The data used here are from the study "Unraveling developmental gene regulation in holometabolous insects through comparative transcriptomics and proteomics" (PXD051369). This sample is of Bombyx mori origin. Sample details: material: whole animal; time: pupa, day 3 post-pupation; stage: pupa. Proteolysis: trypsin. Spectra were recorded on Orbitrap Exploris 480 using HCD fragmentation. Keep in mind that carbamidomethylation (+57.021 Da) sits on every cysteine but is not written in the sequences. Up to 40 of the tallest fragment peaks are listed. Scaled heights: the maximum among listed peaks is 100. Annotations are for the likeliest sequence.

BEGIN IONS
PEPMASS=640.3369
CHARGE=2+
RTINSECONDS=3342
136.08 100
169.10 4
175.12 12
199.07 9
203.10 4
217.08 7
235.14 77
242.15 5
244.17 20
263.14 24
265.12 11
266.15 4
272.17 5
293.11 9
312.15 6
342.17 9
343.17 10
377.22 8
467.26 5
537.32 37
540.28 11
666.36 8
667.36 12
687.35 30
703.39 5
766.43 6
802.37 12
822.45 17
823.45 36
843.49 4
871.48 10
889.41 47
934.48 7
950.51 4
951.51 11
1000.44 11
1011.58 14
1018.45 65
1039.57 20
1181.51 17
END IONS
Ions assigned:
m/z 175.12: y1 +R
m/z 272.17: y2 +P
m/z 537.32: y5 +PPA
m/z 666.36: y6 +E
m/z 822.45: y8 +GV
m/z 950.51: y9 +Q
m/z 217.08: b2 +ES
m/z 199.07: b2-H2O
m/z 312.15: b3-H2O
Peptide call: ESLQGVEPPAPR (confidence 90%)
Chemical formula: C55H90N16O19
Theoretical neutral mass: 1278.6568 Da
Mass error: +1.9 ppm
Explained intensity: 15%
Cleavages seen: 7 of 11
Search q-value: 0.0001
Protein: Angiotensin-converting enzyme (B9X255)
Species: Bombyx mori
Measured neutral mass: 1278.659 Da
Order not shown by the fragments: E1-S2, G5-V6, P8-A10
Probably co-isolated: VYESDFYTTR/2 at m/z 640.80, with b2 263.14, y3 377.22, y4 540.28, y5 687.35, y6 802.37, y7 889.41, y8 1018.45, y9 1181.51